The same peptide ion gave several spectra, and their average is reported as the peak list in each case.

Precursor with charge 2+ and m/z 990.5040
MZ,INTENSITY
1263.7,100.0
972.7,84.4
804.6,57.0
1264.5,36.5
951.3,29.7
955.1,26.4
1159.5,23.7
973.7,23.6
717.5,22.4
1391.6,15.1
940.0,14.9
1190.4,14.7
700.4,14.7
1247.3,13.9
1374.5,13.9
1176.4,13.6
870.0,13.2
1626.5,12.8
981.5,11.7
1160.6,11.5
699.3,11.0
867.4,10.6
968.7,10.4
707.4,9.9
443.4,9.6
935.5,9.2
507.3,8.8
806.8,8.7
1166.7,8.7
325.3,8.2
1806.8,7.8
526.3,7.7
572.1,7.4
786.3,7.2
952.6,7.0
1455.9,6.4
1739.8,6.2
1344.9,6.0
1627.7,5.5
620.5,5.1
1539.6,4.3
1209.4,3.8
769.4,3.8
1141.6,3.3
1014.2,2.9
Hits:
#1 QLLSFQPTNFPSLTAC[Carbamidomethyl]R 0.99
Mods: carbamidomethylation on C16 | Theoretical neutral mass: 1978.9935 Da | Backbone bonds with an ion: 9 of 16
Peaks accounted for:
* 507.3 = y4+
* 620.5 = y5+
* 699.3 = b6-H2O+
* 700.4 = b6-NH3+
* 707.4 = y6+
* 717.5 = b6+
* 804.6 = y7+
* 870.0 = y15++
* 951.3 = y8+
* 981.5 = p-H2O++
* 1159.5 = b10-NH3+
* 1160.6 = b10-NH3+ M+1
* 1166.7 = y10+
* 1176.4 = b10+
* 1263.7 = y11+
* 1264.5 = y11+ M+1
* 1391.6 = y12+
* 1455.9 = b13-H2O+

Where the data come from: organism=Schizosaccharomyces pombe. Acquired with CID fragmentation. Low-resolution MS/MS; allow 0.5 m/z on fragment masses.